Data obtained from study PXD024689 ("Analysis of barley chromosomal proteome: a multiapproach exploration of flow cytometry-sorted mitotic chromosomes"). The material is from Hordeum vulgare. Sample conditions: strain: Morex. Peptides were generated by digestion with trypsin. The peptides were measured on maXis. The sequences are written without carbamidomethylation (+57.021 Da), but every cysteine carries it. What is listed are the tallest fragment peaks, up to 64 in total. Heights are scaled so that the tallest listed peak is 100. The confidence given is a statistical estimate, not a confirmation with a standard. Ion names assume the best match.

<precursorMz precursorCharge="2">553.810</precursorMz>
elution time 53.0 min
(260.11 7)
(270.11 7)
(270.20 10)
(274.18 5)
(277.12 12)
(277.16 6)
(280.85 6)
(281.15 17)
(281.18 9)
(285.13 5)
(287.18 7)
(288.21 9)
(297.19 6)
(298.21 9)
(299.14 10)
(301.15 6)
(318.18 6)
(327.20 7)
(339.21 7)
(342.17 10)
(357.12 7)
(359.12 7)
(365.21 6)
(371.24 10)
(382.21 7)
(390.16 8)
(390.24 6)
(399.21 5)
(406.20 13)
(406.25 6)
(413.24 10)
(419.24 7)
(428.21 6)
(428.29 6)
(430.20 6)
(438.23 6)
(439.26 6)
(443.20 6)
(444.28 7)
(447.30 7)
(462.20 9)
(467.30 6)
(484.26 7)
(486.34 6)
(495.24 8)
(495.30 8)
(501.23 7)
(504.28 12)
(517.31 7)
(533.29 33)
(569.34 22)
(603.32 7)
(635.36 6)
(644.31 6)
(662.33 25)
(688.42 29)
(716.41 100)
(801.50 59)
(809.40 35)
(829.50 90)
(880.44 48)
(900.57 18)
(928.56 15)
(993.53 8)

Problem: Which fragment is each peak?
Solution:
270.20 → y2-H2O
288.21 → y2
298.21 → b3
419.24 → y3
462.20 → internal AFEN
533.29 → y4
644.31 → y5-H2O
662.33 → y5
809.40 → y6
880.44 → y7
993.53 → y8

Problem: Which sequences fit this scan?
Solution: LLAFENMLR [near certain]

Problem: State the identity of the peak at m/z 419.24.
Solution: The peak at m/z 419.24 belongs to y3, i.e. the last 3 residues (MLR), charge 1+.

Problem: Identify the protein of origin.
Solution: alpha,alpha-trehalose-phosphate synthase (UDP-forming) (LOC123444408, F2DGV1), residues 384 to 392.

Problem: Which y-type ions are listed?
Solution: y2, y3, y4, y5, y6, y7 and y8.